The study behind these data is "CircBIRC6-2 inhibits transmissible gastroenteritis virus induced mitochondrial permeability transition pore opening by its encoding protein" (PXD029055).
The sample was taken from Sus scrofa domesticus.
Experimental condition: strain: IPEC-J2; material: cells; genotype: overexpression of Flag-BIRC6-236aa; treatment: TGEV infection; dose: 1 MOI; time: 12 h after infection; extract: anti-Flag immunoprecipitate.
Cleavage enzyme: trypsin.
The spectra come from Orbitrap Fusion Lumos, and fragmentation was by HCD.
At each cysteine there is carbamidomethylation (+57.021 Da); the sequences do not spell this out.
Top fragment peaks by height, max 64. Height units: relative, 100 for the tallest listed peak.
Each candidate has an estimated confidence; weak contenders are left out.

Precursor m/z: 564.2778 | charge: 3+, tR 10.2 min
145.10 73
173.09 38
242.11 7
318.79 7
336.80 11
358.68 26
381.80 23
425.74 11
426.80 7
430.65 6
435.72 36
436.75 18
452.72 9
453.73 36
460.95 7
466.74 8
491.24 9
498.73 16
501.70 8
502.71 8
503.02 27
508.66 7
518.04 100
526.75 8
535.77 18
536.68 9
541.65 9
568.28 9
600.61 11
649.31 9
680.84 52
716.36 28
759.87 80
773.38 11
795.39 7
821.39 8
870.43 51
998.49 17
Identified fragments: 145.10 a2, 173.09 b2, 242.11 b3-H2O, 358.68 y8(2+), 435.72 y10(2+), 491.24 y5, 568.28 y13(2+), 680.84 y15(2+), 716.36 y8, 759.87 y17(2+), 773.38 y9, 795.39 y18(2+), 821.39 b9, 870.43 y10, 998.49 y12
Candidate peptides:
#1 TASAPQHGAPGPGAADASK (99%)
PTMs: none | Monoisotopic mass: 1689.8071 Da | Explained intensity: 55% | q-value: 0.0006 | Species: Sus scrofa | Measured neutral mass: 1689.812 Da | Residues whose order the peaks leave open: S3-A4, P5-Q6, G8-A9, P12-A14, A15-K19